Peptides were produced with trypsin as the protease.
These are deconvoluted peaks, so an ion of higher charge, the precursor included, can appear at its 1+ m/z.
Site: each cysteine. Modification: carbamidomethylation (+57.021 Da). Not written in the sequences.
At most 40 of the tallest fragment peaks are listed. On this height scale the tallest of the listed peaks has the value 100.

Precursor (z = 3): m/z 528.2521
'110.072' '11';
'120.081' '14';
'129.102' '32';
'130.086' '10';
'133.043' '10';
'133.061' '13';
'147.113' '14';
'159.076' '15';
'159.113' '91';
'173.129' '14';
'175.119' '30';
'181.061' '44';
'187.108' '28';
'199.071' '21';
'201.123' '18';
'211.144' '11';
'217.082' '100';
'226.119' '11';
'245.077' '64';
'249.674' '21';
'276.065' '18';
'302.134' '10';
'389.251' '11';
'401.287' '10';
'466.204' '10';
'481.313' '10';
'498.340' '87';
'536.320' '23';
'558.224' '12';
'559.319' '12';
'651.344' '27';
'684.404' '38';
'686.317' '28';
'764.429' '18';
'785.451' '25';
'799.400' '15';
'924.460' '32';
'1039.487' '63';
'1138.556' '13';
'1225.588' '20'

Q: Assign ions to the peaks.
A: {"147.113": "y1", "389.251": "y3", "536.320": "y4", "651.344": "y5", "764.429": "y6", "924.460": "y7", "1039.487": "y8", "1138.556": "y9", "1225.588": "y10", "245.077": "b2", "129.102": "y1-H2O", "130.086": "y1-NH3", "217.082": "a2", "302.134": "internal-SVD", "120.081": "imm. F", "133.043": "imm. C(cam)"}

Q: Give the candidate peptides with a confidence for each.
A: DEISVDCLDFNKK
P(correct): 99%

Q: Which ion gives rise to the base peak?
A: m/z 217.082 = a2; the first 2 residues (DE), charge 1+, minus CO.

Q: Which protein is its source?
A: Serine/threonine-protein phosphatase 2A 55 kDa regulatory subunit B (LOC118270223, A0A9R0DVN8, Spodoptera frugiperda), residues 460 to 472; the same sequence is also encoded elsewhere (other genes: 2).